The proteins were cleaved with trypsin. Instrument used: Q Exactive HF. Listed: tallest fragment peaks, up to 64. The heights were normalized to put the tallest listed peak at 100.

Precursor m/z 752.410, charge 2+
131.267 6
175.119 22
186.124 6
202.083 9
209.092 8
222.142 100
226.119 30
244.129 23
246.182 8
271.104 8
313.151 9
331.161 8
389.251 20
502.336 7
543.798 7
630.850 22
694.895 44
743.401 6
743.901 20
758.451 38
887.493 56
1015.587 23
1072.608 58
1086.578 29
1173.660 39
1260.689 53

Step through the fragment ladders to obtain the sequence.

The precursor has m/z 752.410 and charge 2+, which gives a neutral mass of 1502.805 Da.

From the C-terminus, the y series, with water plus one proton (19.018) as its origin:
y1 175.119: +156.101 = R
y3 389.251: +214.132 = a mass that would fit L/I + T
y4 502.336: +113.085 = L/I
y6 758.451: +256.115 = a mass that would fit Q + Q
y7 887.493: +129.042 = E
y8 1015.587: +128.094 = K
y9 1072.608: +57.021 = G
y10 1173.660: +101.052 = T
y11 1260.689: +87.029 = S
End of the y ladder to MH+: 243.12 = a mass that would fit D + K, or R + S

b fragments, read from the N-terminus, starting with one proton (1.007):
b2 244.129: +243.122 = a mass that would fit D + K, or R + S
b3 331.161: +87.032 = S

Sequence with mass gaps: [243.122]STGKE[256.115]L[214.132]R. L is written for L/I.

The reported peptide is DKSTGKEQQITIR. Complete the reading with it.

The gap of 243.122 is DK, calculated 243.122.
The gap of 256.115 is QQ, calculated 256.117.
The gap of 214.132 is TI, calculated 214.132.
The peptide's calculated mass is 1502.805 Da.

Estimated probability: 99%
Fragment annotation: 175.119 [y1], 389.251 [y3], 502.336 [y4], 758.451 [y6], 887.493 [y7], 1015.587 [y8], 1072.608 [y9], 1173.660 [y10], 1260.689 [y11], 630.850 [y11^2], 694.895 [y12^2], 244.129 [b2], 331.161 [b3], 226.119 [b2-H2O], 313.151 [b3-H2O], 743.401 [parent-H2O^2], 743.901 [parent-NH3^2], 186.124 [GK internal]